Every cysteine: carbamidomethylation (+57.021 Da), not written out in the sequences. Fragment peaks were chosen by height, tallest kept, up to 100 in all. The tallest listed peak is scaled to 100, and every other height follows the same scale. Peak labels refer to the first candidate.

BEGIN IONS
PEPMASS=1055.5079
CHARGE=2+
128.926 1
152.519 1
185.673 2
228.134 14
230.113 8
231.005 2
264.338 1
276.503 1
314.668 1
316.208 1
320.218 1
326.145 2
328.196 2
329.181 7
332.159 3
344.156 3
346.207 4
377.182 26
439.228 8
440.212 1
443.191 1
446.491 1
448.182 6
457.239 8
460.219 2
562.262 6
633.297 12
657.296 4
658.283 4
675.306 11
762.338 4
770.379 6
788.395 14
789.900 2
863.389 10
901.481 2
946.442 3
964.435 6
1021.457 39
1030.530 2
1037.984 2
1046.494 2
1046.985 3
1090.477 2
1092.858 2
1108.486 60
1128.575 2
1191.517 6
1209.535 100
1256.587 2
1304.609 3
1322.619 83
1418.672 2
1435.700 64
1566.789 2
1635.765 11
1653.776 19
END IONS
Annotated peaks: {"328.196": "b3", "329.181": "int KAE", "439.228": "b4-H2O", "440.212": "b4-NH3", "457.239": "b4", "657.296": "b6-H2O", "658.283": "b6-NH3", "675.306": "b6", "770.379": "b7-H2O", "788.395": "b7", "901.481": "b8", "1046.494": "parent-H2O^2", "1046.985": "parent-NH3^2", "1191.517": "y10-H2O", "1209.535": "y10", "1304.609": "y11-H2O", "1322.619": "y11", "1418.672": "y12-NH3", "1435.700": "y12", "1635.765": "y14-H2O", "1653.776": "y14"}
ID: QKAEM[Oxidation]ALLVMDEEEDSKK - 0.90
Formula: C87H148N22O34S2 | Precursor error: +2.0 ppm | Intensity explained: 60% | Bond coverage: 5 of 17 | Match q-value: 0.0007 | Protein match: ESF1 homolog (Esf1, Q3V1V3) | Species: Mus musculus | Measured neutral mass: 2109.001 Da | Residues the ladder does not order: Q1-A3, M5-A6, V9-K18

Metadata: The sample material stems from Mus musculus. The sample: material: CD4+ effector T cells; extract: Strep-Tactin affinity purification of PD-1 complexes. Enzymatic digestion was performed using trypsin. Instrument used: Orbitrap Fusion Lumos. Charge deconvolution was applied to those fragments whose charge was readable.